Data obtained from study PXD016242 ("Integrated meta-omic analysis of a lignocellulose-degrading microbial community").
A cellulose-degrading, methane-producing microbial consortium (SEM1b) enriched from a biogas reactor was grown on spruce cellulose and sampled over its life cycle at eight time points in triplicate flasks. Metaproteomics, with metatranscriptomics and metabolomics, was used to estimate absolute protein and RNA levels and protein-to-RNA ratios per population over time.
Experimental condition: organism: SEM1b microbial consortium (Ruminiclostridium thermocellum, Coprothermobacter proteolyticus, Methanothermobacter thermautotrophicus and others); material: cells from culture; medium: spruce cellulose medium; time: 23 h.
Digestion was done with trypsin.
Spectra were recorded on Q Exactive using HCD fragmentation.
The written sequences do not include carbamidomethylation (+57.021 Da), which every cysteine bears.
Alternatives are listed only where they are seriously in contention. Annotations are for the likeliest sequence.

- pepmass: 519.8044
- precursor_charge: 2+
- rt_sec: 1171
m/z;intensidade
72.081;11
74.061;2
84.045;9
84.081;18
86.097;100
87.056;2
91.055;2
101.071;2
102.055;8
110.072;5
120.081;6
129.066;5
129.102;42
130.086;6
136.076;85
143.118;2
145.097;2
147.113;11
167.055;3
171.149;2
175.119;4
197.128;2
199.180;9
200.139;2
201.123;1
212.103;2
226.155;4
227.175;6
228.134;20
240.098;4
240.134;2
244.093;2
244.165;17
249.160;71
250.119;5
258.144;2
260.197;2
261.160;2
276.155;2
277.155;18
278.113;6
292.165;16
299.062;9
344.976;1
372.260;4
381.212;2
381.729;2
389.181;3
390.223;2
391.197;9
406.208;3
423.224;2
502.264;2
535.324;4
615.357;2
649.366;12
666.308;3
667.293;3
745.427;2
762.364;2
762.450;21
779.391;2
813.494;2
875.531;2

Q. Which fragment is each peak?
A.
  147.113 y1 +K
  244.165 y2 +P
  372.260 y3 +K
  535.324 y4 +Y
  649.366 y5 +N
  762.450 y6 +I
  381.729 y6 2+
  875.531 y7 +I
  277.155 b2 +YI
  129.102 y1-H2O
  130.086 y1-NH3
  226.155 y2-H2O
  745.427 y6-NH3
  249.160 a2
  199.180 int II-CO
  200.139 int IN-CO
  227.175 int II
  228.134 int IN
  250.119 int NY-CO
  278.113 int NY
  292.165 int YK
  391.197 int INY
  406.208 int NYK
  84.081 imm. K-NH3
  86.097 imm. L/I
  87.056 imm. N
  136.076 imm. Y

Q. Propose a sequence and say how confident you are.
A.
1. YIINYKPK (firm)